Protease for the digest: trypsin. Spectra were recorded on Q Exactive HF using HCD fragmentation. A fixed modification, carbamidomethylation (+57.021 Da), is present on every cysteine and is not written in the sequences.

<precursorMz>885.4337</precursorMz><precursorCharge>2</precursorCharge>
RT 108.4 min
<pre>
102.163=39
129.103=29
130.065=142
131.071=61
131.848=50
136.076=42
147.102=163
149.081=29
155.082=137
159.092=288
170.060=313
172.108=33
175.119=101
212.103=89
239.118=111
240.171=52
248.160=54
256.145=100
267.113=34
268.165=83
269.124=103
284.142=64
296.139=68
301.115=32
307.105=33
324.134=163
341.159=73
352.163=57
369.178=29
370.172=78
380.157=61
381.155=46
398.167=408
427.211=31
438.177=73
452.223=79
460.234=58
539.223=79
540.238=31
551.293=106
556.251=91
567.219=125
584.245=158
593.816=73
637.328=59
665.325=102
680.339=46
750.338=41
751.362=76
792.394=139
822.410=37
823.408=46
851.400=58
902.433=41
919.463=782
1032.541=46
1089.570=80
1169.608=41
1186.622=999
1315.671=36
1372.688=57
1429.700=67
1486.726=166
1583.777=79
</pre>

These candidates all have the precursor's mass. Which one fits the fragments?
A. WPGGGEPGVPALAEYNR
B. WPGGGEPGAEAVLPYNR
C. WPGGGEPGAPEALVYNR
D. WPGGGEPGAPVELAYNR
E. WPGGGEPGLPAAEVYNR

Best fit: E

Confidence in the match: near certain, 99%
Fragment matches: y_11 at 1186.622; y_8 at 919.463; int. PGGGE at 398.167; imm(W) at 159.092; y_15 at 1486.726; b_6 at 584.245; y_16 2+ at 792.394; int. PG at 155.082; y_4 at 551.293; int. PGGG at 269.124; y_1 at 175.119; a_2 at 256.145; a_6 at 556.251; int. PGG at 212.103; int. PGL at 268.165; y_10 at 1089.570; y_3 at 452.223; y_16 at 1583.777; b_3 at 341.159; y_11 2+ at 593.816; y_14 at 1429.700; b_2 at 284.142; b_9 at 851.400; y_8 2+ at 460.234; y_13 at 1372.688; y_9 at 1032.541; a_9 at 823.408; y_5 at 680.339; imm(Y) at 136.076; y_8-NH3 at 902.433; y_11-NH3 at 1169.608; y_7 at 822.410; y_12 at 1315.671; int. GGGE at 301.115; int. PAAE at 369.178